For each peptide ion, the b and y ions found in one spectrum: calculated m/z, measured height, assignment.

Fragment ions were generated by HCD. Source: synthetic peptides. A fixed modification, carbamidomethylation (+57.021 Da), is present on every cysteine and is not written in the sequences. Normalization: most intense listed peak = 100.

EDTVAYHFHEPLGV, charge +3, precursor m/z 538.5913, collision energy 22
mass=118.086, height=28.2 [y1]
mass=175.108, height=62.8 [y2]
mass=245.077, height=6.4 [b2]
mass=385.245, height=7.7 [y4]
mass=468.240, height=3.8 [y8++]
mass=516.230, height=1.3 [b5]
mass=549.772, height=14.1 [y9++]
mass=550.743, height=2.6 [b9++]
mass=585.291, height=100.0 [y10++]
mass=615.265, height=7.7 [b10++]
mass=634.825, height=28.2 [y11++]
mass=663.791, height=5.1 [b11++]
mass=685.349, height=34.6 [y12++]
mass=720.333, height=19.2 [b12++]
mass=742.862, height=10.3 [y13++]
mass=748.844, height=16.7 [b13++]
mass=1229.522, height=1.3 [b10]

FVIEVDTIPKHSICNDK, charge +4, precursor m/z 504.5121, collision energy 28
mass=147.113, height=8.0 [y1]
mass=247.144, height=31.0 [b2]
mass=360.228, height=3.0 [b3]
mass=366.850, height=4.0 [y9+++]
mass=376.183, height=3.0 [y3]
mass=437.198, height=5.0 [y7++]
mass=438.227, height=4.0 [y11+++]
mass=476.570, height=1.0 [y12+++]
mass=489.271, height=5.0 [b4]
mass=501.245, height=4.0 [y8++]
mass=509.593, height=6.0 [y13+++]
mass=536.213, height=9.0 [y4]
mass=549.772, height=75.0 [y9++]
mass=552.607, height=3.0 [y14+++]
mass=590.301, height=20.0 [y15+++]
mass=606.314, height=8.0 [y10++]
mass=623.645, height=1.0 [b16+++]
mass=656.838, height=26.0 [y11++]
mass=714.351, height=50.0 [y12++]
mass=736.329, height=11.0 [y6]
mass=763.885, height=100.0 [y13++]
mass=828.406, height=49.0 [y14++]
mass=873.388, height=13.0 [y7]
mass=884.949, height=1.0 [y15++]
mass=1001.483, height=1.0 [y8]
mass=1098.536, height=24.0 [y9]

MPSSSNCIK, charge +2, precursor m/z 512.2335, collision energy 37
mass=147.113, height=18.0 [y1]
mass=229.101, height=5.0 [b2]
mass=260.197, height=8.0 [y2]
mass=316.133, height=5.0 [b3]
mass=420.228, height=15.0 [y3]
mass=446.713, height=32.0 [y8++]
mass=534.270, height=11.0 [y4]
mass=604.240, height=2.0 [b6]
mass=621.302, height=18.0 [y5]
mass=708.334, height=48.0 [y6]
mass=795.367, height=100.0 [y7]
mass=892.419, height=41.0 [y8]

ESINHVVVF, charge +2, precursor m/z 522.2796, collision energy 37
mass=166.086, height=100.0 [y1]
mass=217.082, height=2.0 [b2]
mass=265.155, height=20.0 [y2]
mass=340.672, height=2.0 [b6++]
mass=444.209, height=3.0 [b4]
mass=581.268, height=44.0 [b5]
mass=680.336, height=57.0 [b6]
mass=779.405, height=32.0 [b7]
mass=878.473, height=4.0 [b8]

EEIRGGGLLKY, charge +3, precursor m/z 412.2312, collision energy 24
mass=182.081, height=7.0 [y1]
mass=212.134, height=3.0 [y3++]
mass=259.092, height=2.0 [b2]
mass=268.676, height=8.0 [y4++]
mass=297.186, height=3.0 [y5++]
mass=310.176, height=14.0 [y2]
mass=325.697, height=3.0 [y6++]
mass=423.260, height=41.0 [y3]
mass=432.259, height=100.0 [y8++]
mass=488.801, height=42.0 [y9++]
mass=527.306, height=1.0 [b10++]
mass=536.344, height=7.0 [y4]
mass=553.322, height=6.0 [y10++]
mass=593.366, height=15.0 [y5]
mass=650.387, height=4.0 [y6]
mass=707.409, height=7.0 [y7]
mass=925.510, height=1.0 [b9]